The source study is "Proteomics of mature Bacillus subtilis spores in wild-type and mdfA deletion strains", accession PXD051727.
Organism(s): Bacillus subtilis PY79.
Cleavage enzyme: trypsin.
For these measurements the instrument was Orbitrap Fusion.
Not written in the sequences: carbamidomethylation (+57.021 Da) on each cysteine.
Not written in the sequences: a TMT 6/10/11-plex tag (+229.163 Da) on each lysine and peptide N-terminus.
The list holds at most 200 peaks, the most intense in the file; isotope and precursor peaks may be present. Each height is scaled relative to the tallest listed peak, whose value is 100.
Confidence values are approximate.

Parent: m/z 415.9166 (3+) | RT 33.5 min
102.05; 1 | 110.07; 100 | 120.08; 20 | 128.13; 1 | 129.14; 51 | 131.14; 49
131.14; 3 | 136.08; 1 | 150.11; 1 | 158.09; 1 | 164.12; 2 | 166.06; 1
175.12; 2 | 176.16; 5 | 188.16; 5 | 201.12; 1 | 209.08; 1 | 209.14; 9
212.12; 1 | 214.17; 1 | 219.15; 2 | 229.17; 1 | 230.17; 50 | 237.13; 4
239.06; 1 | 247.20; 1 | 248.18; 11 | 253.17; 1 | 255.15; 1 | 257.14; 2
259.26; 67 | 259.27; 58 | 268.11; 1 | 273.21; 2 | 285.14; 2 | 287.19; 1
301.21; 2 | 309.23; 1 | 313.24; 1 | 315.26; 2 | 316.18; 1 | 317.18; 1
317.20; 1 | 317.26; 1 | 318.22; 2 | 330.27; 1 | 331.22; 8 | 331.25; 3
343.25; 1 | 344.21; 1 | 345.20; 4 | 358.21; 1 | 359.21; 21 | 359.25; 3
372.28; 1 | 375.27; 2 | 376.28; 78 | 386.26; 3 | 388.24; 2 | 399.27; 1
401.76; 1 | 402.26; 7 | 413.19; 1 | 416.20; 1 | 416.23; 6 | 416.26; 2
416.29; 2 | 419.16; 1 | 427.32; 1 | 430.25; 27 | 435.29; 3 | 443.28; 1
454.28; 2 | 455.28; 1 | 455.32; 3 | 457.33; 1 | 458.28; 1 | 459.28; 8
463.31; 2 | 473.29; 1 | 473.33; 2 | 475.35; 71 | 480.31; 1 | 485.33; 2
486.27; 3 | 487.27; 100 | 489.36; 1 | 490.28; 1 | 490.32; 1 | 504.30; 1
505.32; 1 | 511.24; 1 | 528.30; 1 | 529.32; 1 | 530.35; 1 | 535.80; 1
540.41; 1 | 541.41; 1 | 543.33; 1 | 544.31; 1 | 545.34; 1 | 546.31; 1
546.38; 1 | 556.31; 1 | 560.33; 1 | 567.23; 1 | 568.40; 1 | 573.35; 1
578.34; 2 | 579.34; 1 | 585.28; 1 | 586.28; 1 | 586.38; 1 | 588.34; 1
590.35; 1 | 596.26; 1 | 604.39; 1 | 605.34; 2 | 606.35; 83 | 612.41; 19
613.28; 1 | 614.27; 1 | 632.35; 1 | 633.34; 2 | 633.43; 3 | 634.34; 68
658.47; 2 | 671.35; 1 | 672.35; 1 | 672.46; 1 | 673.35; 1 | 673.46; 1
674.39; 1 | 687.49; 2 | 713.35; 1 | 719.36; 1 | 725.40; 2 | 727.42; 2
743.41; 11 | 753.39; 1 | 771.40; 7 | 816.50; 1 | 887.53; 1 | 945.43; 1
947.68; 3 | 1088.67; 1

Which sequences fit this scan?
EAGFHVK (prob. 99%)

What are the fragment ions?
487.27 (b3), 110.07 (Imm-H), 606.35 (a4), 376.28 (y1), 475.35 (y2), 634.34 (b4), 129.14 (tag reporter), 230.17 (tag ion), 131.14 (tag reporter), 430.25 (b2), 359.21 (b1), 120.08 (Imm-F), 612.41 (y3), 743.41 (a5), 209.14 (HV-CO internal), 331.22 (a1), 459.28 (a3), 771.40 (b5), 402.26 (a2), 237.13 (HV internal), 359.25 (y1-NH3), 131.14 (tag reporter), 257.14 (FH-CO internal), 285.14 (FH internal), 128.13 (tag reporter), 413.19 (AGFH internal), 102.05 (Imm-E), 457.33 (y2-H2O), 816.50 (y5), 887.53 (y6), 753.39 (b5-H2O)

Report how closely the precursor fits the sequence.
The m/z should be 415.9167 in theory, so the error is -0.3 ppm.

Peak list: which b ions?
b1, b2, b3, b4 and b5.

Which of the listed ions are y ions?
y1, y2, y3, y5 and y6.